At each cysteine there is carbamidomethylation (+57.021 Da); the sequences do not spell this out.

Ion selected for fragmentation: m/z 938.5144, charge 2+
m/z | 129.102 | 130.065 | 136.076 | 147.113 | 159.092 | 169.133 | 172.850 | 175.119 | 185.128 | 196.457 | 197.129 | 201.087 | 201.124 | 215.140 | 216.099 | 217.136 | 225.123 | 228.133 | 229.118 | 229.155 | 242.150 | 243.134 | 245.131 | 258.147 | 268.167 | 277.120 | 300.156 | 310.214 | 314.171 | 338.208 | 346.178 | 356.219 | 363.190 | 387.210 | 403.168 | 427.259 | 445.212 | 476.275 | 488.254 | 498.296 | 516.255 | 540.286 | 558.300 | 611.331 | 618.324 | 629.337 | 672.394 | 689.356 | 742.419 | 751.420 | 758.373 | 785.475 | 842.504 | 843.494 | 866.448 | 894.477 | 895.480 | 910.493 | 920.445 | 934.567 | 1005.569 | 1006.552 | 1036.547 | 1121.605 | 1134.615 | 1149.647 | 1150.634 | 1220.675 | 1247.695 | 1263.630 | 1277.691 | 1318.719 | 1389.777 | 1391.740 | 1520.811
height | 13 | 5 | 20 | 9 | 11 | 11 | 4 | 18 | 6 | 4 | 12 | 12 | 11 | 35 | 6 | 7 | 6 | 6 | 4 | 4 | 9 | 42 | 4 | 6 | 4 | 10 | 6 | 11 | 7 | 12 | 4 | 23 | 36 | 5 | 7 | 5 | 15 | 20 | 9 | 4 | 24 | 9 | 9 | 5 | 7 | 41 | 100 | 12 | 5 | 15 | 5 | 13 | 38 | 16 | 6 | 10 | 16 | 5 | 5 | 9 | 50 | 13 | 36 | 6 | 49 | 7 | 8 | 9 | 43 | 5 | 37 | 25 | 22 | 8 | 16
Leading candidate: EIIMAALEYGLPVISEK - confident
Mods: none | Chemical formula: C86H142N18O26S | Mass error: +4.2 ppm | Explained intensity: 66% | Protein: Gfo/Idh/MocA family oxidoreductase (HWQ14_13500, A0A7H8UFD8) | Organism: Enterobacter cloacae | Precursor neutral mass: 1875.014 Da | Stretches of unproven order: E1-I2, P12-V13, S15-E16
What each peak is: 129.102 [y1-H2O], 136.076 [immonium Y], 147.113 [y1], 169.133 [internal PV-CO], 185.128 [internal AL], 197.129 [internal PV], 201.124 [internal IS], 215.140 [a2], 217.136 [internal IM-CO], 225.123 [b2-H2O], 243.134 [b2], 245.131 [internal IM], 258.147 [y2-H2O], 268.167 [internal GLP], 310.214 [internal LPV], 314.171 [internal ALE], 338.208 [b3-H2O], 356.219 [b3], 363.190 [y3], 387.210 [internal IMAA], 476.275 [y4], 540.286 [b5-H2O], 558.300 [b5], 611.331 [b6-H2O], 629.337 [b6], 672.394 [y6], 742.419 [b7], 785.475 [y7], 842.504 [y8], 843.494 [y8 13C], 1005.569 [y9], 1134.615 [y10], 1247.695 [y11], 1318.719 [y12], 1389.777 [y13], 1520.811 [y14]

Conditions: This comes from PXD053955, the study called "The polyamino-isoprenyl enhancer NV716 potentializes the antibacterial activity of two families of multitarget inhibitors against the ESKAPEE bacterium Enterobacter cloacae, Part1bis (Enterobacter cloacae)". Derived from Enterobacter cloacae. Sample details: strain: ATCC 23355; material: cell lysate; extract: streptavidin enrichment of click-labelled proteins. Digest: trypsin. The mass spectrometer used for acquisition was Q Exactive Plus. Fragments with a clear isotope pattern were recalculated as singly charged ions.